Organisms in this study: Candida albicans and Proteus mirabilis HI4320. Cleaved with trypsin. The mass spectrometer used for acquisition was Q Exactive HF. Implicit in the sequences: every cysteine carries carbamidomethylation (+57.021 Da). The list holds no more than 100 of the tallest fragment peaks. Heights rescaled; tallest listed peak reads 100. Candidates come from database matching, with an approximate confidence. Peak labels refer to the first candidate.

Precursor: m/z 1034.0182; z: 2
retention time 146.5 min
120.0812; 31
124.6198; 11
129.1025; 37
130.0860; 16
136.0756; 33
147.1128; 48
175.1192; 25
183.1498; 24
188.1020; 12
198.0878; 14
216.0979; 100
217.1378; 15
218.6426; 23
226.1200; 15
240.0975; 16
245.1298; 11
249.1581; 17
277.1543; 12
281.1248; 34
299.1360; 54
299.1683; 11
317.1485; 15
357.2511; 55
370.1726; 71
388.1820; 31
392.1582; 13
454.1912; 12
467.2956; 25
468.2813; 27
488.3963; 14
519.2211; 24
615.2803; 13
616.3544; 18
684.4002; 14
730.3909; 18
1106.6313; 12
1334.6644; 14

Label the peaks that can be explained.
Imm-F (120.0812), y1-H2O (129.1025), y1-NH3 (130.0860), y1 (147.1128), a2 (188.1020), b2-H2O (198.0878), b2 (216.0979), internal ML-CO (217.1378), internal QP (226.1200), internal ML (245.1298), b3-H2O (299.1360), b3 (317.1485), y3 (357.2511), b4-H2O (370.1726), b4 (388.1820), y4-H2O (467.2956), y4-NH3 (468.2813), b5 (519.2211), b6-NH3 (615.2803), y5 (616.3544), y6 (730.3909), y11 (1334.6644)

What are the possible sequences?
NTTAMLTTFNEINMQPIK (prob. 99%)

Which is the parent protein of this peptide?
Dihydrolipoyllysine-residue succinyltransferase component of 2-oxoglutarate dehydrogenase complex (sucB, B4ESR0, Proteus mirabilis), residues 194 to 211.

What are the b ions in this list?
b2, b3, b4 and b5.

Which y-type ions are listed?
y1, y3, y5, y6 and y11.

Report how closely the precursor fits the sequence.
m/z calculated: 1034.0161. Resulting error: +2.0 ppm.